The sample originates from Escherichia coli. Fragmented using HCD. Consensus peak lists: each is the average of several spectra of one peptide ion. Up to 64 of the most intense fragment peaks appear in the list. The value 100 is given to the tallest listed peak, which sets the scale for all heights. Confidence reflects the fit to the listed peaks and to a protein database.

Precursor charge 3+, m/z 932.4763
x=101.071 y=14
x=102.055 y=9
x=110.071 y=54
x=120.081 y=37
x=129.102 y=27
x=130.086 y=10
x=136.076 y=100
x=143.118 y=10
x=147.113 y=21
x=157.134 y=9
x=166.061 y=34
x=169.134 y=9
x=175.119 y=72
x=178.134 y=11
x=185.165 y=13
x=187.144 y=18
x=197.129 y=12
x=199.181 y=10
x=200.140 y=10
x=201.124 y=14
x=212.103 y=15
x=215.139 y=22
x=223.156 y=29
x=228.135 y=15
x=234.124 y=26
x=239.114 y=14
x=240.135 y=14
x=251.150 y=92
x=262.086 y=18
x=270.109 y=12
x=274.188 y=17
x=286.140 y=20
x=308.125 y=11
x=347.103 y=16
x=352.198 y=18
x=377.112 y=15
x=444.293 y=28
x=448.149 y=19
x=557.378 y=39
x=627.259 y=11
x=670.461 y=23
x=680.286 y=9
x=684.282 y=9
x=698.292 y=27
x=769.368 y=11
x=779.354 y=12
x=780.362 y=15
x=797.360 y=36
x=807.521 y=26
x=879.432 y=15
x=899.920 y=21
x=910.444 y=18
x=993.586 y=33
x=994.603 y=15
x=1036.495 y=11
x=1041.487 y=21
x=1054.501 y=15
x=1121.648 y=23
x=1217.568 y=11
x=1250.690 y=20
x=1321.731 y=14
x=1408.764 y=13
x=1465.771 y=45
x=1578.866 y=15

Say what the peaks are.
{"y1+": 175.12, "y2+": 274.19, "y4+": 444.29, "y5+": 557.38, "y6+": 670.46, "y7+": 807.52, "y9+": 993.59, "y10+": 1121.65, "y11+": 1250.69, "y12+": 1321.73, "y13+": 1408.76, "y14+": 1465.77, "y15+": 1578.87, "b2+": 251.15, "b3+": 352.20, "b5+": 627.26, "b6+": 698.29, "b7+": 797.36, "b8+": 910.44, "b10+": 1054.50, "b11+": 1217.57, "b6-H2O+": 680.29, "b7-H2O+": 779.35, "b10-H2O+": 1036.50, "a2+": 223.16, "a7+": 769.37, "internal LS": 201.12, "internal HT": 239.11, "internal TC(cam)": 262.09, "internal DAV": 286.14, "internal SGY": 308.13, "internal C(cam)DA": 347.10, "internal TC(cam)D": 377.11, "internal TC(cam)DA": 448.15, "imm(Q)": 101.07, "imm(E)": 102.06, "imm(H)": 110.07, "imm(Y)": 136.08, "y9+ isotope": 994.60}

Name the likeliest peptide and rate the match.
LHTC(cam)DAVLSGYLGSAEQGEHILGIVR - very high, 99%

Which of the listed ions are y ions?
y1, y2, y4, y5, y6, y7, y9, y10, y11, y12, y13, y14 and y15.